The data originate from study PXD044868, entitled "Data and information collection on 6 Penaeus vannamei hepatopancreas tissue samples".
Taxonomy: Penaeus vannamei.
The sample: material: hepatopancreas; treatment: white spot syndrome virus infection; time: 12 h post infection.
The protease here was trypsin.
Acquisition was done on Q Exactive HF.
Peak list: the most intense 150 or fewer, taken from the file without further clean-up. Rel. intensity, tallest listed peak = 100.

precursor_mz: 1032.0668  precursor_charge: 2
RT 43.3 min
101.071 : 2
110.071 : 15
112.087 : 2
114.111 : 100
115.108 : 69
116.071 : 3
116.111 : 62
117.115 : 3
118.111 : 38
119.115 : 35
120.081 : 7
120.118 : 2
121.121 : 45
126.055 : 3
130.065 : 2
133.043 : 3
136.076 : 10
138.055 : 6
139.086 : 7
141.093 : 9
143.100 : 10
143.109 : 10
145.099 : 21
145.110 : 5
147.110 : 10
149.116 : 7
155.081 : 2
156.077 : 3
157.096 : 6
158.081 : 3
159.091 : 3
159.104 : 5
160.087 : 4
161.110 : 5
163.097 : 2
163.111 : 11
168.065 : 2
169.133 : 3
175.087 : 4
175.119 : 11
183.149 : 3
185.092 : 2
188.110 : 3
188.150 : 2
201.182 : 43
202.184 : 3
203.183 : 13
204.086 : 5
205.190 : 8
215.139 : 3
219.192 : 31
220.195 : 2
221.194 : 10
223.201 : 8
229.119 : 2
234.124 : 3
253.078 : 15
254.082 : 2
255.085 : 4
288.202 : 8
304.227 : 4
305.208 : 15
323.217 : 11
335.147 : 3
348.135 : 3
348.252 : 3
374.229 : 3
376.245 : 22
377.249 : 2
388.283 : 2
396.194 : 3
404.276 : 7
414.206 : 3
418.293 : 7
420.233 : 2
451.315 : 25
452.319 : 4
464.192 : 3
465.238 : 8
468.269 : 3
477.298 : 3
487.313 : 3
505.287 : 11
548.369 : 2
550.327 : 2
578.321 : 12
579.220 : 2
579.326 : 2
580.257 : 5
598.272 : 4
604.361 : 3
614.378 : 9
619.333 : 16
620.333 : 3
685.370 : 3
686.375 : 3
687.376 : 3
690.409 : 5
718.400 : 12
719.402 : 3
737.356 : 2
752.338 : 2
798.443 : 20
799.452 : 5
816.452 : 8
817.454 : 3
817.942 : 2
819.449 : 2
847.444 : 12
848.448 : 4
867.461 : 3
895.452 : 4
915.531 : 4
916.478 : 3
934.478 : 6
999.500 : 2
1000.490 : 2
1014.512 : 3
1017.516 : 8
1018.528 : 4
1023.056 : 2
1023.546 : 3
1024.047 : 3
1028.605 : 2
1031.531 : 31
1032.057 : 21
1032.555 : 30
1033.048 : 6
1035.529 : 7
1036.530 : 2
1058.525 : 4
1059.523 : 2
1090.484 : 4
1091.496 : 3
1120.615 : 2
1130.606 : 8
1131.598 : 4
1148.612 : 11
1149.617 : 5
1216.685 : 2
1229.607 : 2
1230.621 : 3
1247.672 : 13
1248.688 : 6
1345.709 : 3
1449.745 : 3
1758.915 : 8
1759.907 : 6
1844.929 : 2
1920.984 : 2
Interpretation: [iTRAQ8plex]-AENVESTLVW[Oxidation]YK[iTRAQ8plex] (confidence 0.90)
Calculated monoisotopic mass: 2062.1196 Da; Precursor mass error: -0.3 ppm; Matched intensity: 54%; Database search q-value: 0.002; Measured neutral mass: 2062.119 Da; Order not fixed by the main ion series: none
Fragment assignments: 451.315 y1 | 614.378 y2 | 816.452 y3 | 915.531 y4 | 1028.605 y5 | 1216.685 y7 | 1345.709 y8 | 376.245 b1 | 505.287 b2 | 619.333 b3 | 718.400 b4 | 847.444 b5 | 934.478 b6 | 1035.529 b7 | 1148.612 b8 | 1247.672 b9 | 1449.745 b10 | 798.443 y3-H2O | 1017.516 b7-H2O | 1130.606 b8-H2O | 348.252 a1 | 477.298 a2 | 690.409 a4 | 819.449 a5 | 1120.615 a8 | 1023.056 p-H2O++ | 1023.546 p-NH3++ | 1032.057 p++ | 136.076 immonium Y | 159.091 immonium W | 114.111 reporter | 115.108 reporter | 116.111 reporter | 117.115 reporter | 118.111 reporter | 119.115 reporter | 120.118 reporter | 121.121 reporter | 377.249 b1 iso1 | 452.319 y1 iso1 | 620.333 b3 iso1 | 719.402 b4 iso1 | 799.452 y3-H2O iso1 | 817.454 y3 iso1 | 848.448 b5 iso1 | 1018.528 b7-H2O iso1 | 1024.047 p-NH3++ iso1 | 1032.555 p++ iso1 | 1033.048 p++ iso2 | 1036.530 b7 iso1 | 1149.617 b8 iso1